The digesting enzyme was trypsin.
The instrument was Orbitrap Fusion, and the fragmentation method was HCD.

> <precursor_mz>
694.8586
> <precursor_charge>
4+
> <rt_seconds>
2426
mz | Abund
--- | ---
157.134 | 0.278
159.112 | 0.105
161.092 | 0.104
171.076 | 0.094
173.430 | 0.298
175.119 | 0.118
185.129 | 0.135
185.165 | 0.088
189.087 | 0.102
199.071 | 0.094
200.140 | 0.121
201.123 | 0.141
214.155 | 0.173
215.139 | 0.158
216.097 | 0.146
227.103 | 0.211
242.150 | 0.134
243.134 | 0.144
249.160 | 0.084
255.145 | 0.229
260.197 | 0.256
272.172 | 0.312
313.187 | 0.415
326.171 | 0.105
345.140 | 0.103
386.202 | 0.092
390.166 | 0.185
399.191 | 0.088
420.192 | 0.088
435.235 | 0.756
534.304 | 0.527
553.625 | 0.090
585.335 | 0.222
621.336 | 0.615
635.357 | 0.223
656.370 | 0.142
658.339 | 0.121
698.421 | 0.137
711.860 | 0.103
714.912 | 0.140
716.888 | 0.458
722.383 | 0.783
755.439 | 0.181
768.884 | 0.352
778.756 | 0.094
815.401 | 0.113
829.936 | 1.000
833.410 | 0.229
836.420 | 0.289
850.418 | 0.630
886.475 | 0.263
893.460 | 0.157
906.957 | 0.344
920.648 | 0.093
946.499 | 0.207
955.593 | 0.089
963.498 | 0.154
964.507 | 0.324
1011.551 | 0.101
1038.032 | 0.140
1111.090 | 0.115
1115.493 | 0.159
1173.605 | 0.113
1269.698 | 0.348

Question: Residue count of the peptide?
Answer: Length: 24 residues.

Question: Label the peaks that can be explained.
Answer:
y1	175.119
y2	272.172
y3	435.235
y4	534.304
y5	621.336
y6	722.383
y8	964.507
b2	200.140
b6	585.335
b7	698.421
b13++	711.860
b14++	768.884
b15++	850.418
b16++	906.957
b17++	963.498
y2-NH3	255.145
y7-H2O	833.410
y8-H2O	946.499
internal TS-CO	161.092
internal TS-H2O	171.076
internal TS	189.087
internal LE-CO	215.139
internal NT	216.097
internal LE	243.134
internal NTGL	386.202

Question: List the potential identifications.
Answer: AKNTGLLESEELHNYILETSVYPR
Est. probability: 0.99
Other contenders: nothing close

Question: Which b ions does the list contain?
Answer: b2, b6, b7, b13, b14, b15, b16 and b17.

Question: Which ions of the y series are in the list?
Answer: y1, y2, y3, y4, y5, y6 and y8.